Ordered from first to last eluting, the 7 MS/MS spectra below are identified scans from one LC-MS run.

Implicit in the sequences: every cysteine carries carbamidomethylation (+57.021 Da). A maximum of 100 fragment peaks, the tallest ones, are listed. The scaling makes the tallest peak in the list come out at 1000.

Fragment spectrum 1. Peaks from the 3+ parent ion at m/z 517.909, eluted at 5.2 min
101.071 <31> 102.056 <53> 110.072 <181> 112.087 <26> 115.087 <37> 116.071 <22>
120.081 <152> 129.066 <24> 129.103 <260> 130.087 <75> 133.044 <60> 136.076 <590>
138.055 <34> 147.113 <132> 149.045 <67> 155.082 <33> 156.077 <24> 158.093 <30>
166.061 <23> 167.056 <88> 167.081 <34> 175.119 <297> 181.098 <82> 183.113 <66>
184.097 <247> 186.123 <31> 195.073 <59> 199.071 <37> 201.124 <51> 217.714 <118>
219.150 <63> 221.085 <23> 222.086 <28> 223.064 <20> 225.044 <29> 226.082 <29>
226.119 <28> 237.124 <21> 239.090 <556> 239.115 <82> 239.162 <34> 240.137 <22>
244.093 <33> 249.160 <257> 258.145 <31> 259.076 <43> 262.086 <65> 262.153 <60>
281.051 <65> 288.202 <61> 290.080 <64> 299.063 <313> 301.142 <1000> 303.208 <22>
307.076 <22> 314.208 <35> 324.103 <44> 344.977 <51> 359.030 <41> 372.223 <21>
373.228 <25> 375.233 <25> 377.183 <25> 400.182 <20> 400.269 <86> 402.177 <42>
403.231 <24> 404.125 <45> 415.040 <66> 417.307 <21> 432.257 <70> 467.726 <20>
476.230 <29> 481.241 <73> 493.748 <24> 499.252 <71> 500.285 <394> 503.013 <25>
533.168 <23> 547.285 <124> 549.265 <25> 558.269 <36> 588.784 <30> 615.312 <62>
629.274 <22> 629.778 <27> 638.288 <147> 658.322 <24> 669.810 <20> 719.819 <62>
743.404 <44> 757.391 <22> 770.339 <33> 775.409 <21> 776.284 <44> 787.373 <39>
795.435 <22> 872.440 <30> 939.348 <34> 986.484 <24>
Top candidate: LYCENEKDPK(+100.02)R - 99%
Modifications: succinylation on K10
Chemical formula: C65H102N18O24S
Theoretical neutral mass: 1550.7035 Da
Backbone bonds with an ion: 10 of 10
Annotation: 102.056 is imm E, 112.087 is imm R-NH3, 133.044 is imm C(cam), 136.076 is imm Y, 158.093 is y1-NH3, 175.119 is y1, 249.160 is a2, 403.231 is y2, 404.125 is internal-CEN, 493.748 is y7^2+, 500.285 is y3, 533.168 is internal-CENE, 549.265 is y8-H2O^2+, 558.269 is y8^2+, 615.312 is y4, 629.274 is y9-H2O^2+, 629.778 is y9-NH3^2+, 638.288 is y9^2+, 719.819 is y10^2+, 743.404 is y5, 872.440 is y6, 986.484 is y7

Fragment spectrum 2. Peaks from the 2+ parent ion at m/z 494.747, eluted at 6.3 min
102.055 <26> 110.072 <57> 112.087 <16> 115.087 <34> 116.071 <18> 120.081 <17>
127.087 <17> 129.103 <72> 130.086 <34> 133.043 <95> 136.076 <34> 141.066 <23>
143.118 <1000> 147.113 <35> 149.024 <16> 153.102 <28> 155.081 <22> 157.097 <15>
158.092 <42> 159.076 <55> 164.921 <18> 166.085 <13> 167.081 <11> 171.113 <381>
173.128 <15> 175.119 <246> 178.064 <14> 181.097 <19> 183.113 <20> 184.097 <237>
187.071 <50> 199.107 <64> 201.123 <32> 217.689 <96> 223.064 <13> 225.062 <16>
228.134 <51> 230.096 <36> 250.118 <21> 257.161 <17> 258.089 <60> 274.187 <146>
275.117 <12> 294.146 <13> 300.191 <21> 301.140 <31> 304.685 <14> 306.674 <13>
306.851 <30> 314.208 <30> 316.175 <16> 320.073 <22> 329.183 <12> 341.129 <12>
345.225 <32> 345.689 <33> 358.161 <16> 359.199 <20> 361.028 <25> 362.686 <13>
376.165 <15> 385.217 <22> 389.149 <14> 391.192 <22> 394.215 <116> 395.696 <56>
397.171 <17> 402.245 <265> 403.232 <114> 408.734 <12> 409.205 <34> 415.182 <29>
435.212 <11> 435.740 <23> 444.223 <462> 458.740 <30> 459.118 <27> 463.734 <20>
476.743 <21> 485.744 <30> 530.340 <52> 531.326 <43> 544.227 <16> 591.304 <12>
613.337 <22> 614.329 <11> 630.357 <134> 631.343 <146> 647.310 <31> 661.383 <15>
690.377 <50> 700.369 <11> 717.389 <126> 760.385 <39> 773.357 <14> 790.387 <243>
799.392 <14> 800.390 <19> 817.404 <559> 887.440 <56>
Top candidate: TPCK(+100.02)GGIR - 99%
Modifications: succinylation on K4
Chemical formula: C40H69N13O14S
Theoretical neutral mass: 987.4808 Da
Backbone bonds with an ion: 6 of 7
Annotation: 112.087 is imm R-NH3, 133.043 is imm C(cam), 158.092 is y1-NH3, 171.113 is a2, 175.119 is y1, 181.097 is b2-H2O, 199.107 is b2, 228.134 is internal-GGI, 341.129 is b3-H2O, 345.225 is y3, 385.217 is y4-NH3, 395.696 is y6^2+, 402.245 is y4, 444.223 is y7^2+, 485.744 is precursor-H2O^2+, 630.357 is y5, 773.357 is y6-NH3, 790.387 is y6, 887.440 is y7

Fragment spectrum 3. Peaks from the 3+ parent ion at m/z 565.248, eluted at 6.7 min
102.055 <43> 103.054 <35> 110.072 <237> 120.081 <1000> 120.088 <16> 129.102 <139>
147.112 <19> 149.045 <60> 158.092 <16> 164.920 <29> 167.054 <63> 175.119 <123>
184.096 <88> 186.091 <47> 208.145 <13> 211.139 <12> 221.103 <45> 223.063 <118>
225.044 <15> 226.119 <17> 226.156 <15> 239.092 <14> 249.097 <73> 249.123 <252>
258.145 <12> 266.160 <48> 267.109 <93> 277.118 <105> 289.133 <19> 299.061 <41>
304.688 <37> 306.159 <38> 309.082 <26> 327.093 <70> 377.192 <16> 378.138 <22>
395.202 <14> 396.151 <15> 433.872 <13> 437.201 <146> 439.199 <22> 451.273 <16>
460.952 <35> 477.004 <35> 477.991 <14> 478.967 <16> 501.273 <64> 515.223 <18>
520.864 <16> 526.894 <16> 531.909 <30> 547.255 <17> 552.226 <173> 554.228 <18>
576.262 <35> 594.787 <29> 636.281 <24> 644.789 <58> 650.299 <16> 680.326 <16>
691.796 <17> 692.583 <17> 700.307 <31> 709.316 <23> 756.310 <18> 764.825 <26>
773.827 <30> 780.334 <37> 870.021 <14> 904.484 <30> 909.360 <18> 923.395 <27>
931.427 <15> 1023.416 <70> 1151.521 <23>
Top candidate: FEEHKNEK(+100.02)DMMR - 95%; FEEHK(+100.02)NEKDMMR - 5%
These differ only in where the modification sits.
Modifications: succinylation on K8
Chemical formula: C70H108N20O25S2
Theoretical neutral mass: 1692.7236 Da
Backbone bonds with an ion: 10 of 11
Annotation for the leading candidate: 102.055 is imm E, 110.072 is imm H, 120.081 is imm F, 158.092 is y1-NH3, 175.119 is y1, 249.097 is internal-EH-H2O, 249.123 is a2, 266.160 is internal-HK, 267.109 is internal-EH, 277.118 is b2, 289.133 is y2-NH3, 306.159 is y2, 377.192 is internal-EHK-H2O, 378.138 is internal-EEH-H2O, 395.202 is internal-EHK, 396.151 is internal-EEH, 437.201 is y3, 552.226 is y4, 576.262 is y8^2+, 636.281 is y9-NH3^2+, 644.789 is y9^2+, 700.307 is y10-H2O^2+, 709.316 is y10^2+, 764.825 is y11-H2O^2+, 773.827 is y11^2+, 780.334 is y5, 1023.416 is y7, 1151.521 is y8

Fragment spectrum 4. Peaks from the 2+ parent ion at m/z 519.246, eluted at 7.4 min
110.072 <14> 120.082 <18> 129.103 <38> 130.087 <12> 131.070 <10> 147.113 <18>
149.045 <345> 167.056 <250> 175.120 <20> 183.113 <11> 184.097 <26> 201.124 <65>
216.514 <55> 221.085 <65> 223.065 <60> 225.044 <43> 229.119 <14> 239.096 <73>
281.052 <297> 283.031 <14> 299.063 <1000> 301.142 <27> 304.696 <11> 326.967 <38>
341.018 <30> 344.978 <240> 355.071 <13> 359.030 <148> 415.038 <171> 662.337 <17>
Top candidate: DLM(+15.99)SK(+100.02)AEK - 90%
Modifications: oxidation on M3 and succinylation on K5
Chemical formula: C42H72N10O18S
Theoretical neutral mass: 1036.4747 Da
Backbone bonds with an ion: 3 of 7
Annotation: 129.103 is y1-H2O, 130.087 is y1-NH3, 147.113 is y1, 201.124 is a2, 229.119 is b2, 662.337 is y5

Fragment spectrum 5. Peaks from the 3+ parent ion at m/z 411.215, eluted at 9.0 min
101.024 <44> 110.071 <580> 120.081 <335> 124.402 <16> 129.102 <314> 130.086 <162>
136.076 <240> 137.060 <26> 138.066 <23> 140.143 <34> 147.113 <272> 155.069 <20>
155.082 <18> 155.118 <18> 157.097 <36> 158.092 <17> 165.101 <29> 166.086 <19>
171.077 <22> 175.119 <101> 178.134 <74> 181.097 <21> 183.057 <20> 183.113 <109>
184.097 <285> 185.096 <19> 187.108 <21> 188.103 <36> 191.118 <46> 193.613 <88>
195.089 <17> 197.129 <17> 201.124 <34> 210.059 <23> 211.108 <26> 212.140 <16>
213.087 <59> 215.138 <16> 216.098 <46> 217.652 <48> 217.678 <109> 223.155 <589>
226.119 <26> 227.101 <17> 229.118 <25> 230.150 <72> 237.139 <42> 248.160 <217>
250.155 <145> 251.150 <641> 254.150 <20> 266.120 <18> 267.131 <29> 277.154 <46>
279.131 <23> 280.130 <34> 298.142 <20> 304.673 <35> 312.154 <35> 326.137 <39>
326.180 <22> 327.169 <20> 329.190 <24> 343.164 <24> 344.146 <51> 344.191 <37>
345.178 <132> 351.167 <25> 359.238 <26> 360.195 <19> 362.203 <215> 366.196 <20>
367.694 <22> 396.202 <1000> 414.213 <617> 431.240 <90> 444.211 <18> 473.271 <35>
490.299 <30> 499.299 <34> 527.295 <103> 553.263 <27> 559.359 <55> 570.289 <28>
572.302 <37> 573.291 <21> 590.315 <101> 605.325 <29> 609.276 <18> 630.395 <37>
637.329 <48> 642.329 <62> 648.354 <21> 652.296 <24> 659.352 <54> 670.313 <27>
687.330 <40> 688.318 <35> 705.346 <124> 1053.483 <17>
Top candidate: HIYIDK(+100.02)NTK - 99%
Modifications: succinylation on K6
Chemical formula: C55H86N14O18
Theoretical neutral mass: 1230.6245 Da
Backbone bonds with an ion: 7 of 8
Annotation: 110.071 is imm H, 129.102 is y1-H2O, 130.086 is y1-NH3, 136.076 is imm Y, 147.113 is y1, 188.103 is internal-NT-CO, 201.124 is internal-ID-CO, 216.098 is internal-NT, 223.155 is a2, 229.118 is internal-ID, 230.150 is y2-H2O, 248.160 is y2, 251.150 is b2, 277.154 is internal-IY, 343.164 is internal-K(+100.02)N, 344.146 is internal-DK(+100.02), 344.191 is y3-H2O, 345.178 is y3-NH3, 362.203 is y3, 396.202 is b3-H2O, 414.213 is b3, 444.211 is internal-K(+100.02)NT, 499.299 is a4, 527.295 is b4, 572.302 is y4-H2O, 573.291 is y4-NH3, 590.315 is y4, 642.329 is b5, 687.330 is y5-H2O, 688.318 is y5-NH3, 705.346 is y5

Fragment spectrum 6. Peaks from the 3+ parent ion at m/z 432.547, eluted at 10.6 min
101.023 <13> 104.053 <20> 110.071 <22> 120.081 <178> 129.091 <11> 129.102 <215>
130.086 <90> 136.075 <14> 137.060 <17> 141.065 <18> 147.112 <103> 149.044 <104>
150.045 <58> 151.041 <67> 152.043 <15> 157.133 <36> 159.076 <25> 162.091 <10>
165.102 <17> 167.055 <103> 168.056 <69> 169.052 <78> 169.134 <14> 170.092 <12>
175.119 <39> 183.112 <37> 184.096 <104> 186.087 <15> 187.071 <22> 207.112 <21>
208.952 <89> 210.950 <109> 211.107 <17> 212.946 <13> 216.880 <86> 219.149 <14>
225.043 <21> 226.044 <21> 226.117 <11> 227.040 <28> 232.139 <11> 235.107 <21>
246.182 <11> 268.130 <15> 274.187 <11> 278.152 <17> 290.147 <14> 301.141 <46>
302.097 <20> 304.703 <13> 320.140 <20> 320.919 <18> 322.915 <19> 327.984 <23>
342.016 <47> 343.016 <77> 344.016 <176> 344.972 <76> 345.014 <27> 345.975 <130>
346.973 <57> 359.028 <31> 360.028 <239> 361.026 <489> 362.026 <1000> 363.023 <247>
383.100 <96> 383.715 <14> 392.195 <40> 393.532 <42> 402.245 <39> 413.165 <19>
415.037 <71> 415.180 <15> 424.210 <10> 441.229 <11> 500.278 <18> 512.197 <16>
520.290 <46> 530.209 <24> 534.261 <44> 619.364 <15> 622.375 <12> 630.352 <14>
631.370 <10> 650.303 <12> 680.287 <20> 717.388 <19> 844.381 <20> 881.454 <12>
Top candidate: K(+100.02)GEDFVKNMK - 90%
Modifications: succinylation on K1
Chemical formula: C56H90N14O19S
Theoretical neutral mass: 1294.6227 Da
Backbone bonds with an ion: 8 of 9
Annotation: 104.053 is imm M, 120.081 is imm F, 129.102 is y1-H2O, 130.086 is y1-NH3, 147.112 is y1, 268.130 is b2-H2O, 278.152 is y2, 383.715 is y6^2+, 392.195 is y3, 415.180 is b3, 441.229 is y7^2+, 512.197 is b4-H2O, 520.290 is y4, 530.209 is b4, 534.261 is y9^2+, 619.364 is y5, 881.454 is y7

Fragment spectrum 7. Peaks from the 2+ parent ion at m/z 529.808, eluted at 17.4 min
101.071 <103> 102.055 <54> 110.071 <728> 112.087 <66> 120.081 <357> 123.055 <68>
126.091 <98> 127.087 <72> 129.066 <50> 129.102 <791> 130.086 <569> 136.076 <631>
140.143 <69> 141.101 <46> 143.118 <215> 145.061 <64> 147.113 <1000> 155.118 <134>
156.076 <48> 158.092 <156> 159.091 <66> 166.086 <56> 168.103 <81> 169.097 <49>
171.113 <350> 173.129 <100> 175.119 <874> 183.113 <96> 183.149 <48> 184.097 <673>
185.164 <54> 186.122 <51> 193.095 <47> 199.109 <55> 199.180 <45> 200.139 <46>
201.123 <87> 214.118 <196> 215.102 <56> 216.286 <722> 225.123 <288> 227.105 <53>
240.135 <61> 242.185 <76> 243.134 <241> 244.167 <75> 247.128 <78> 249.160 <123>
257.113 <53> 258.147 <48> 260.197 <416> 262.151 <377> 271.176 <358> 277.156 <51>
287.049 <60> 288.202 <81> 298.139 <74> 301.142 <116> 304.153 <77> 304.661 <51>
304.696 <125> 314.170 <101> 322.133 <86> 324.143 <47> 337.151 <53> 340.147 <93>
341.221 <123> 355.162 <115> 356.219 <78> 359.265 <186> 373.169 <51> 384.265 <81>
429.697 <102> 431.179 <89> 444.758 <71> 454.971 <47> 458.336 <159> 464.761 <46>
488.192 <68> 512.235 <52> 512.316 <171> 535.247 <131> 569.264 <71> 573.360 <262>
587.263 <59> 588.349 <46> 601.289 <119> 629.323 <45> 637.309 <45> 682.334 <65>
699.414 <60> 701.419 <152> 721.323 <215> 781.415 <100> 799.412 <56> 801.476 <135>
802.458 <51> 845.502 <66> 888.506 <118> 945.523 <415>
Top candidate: LGSK(+100.02)DVVIK - 99%
Modifications: succinylation on K4
Chemical formula: C47H83N11O16
Theoretical neutral mass: 1057.6019 Da
Backbone bonds with an ion: 8 of 8
Annotation: 129.102 is y1-H2O, 130.086 is y1-NH3, 143.118 is a2, 147.113 is y1, 171.113 is b2, 240.135 is b3-H2O, 242.185 is y2-H2O, 258.147 is b3, 260.197 is y2, 301.142 is b5^2+, 314.170 is internal-DVV, 355.162 is internal-GSK(+100.02)-H2O, 359.265 is y3, 373.169 is internal-GSK(+100.02), 431.179 is internal-SK(+100.02)D, 444.758 is y7^2+, 458.336 is y4, 464.761 is y8-NH3^2+, 573.360 is y5, 601.289 is b5, 682.334 is b6-H2O, 781.415 is b7-H2O, 799.412 is b7, 801.476 is y6, 888.506 is y7, 945.523 is y8

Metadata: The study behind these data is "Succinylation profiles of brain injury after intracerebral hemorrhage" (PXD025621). Sample species: Mus musculus. The study asks how lysine succinylation of brain proteins changes after intracerebral hemorrhage in mice. Hemorrhage was induced by collagenase injection into the left striatum, with saline-injected sham controls. Brain tissue was taken 3 days later for label-free quantitative succinylproteomics, with three biological replicates per group. Brain tissue lysed in urea buffer with nicotinamide and trichostatin A, trypsin-digested, succinyllysine peptides enriched with antibody beads, C18 ZipTip desalting; EASY-nLC 1200 reverse-phase gradient, Q Exactive HF(-X) data-dependent HCD, label-free quantification. Experimental condition: strain: C57BL/6; material: brain tissue; treatment: sham (saline injection); time: 3 days after surgery; extract: succinyllysine-enriched peptides. Proteins were cut into peptides with trypsin. The fragmentation method was HCD, and the measurements were made on Q Exactive HF.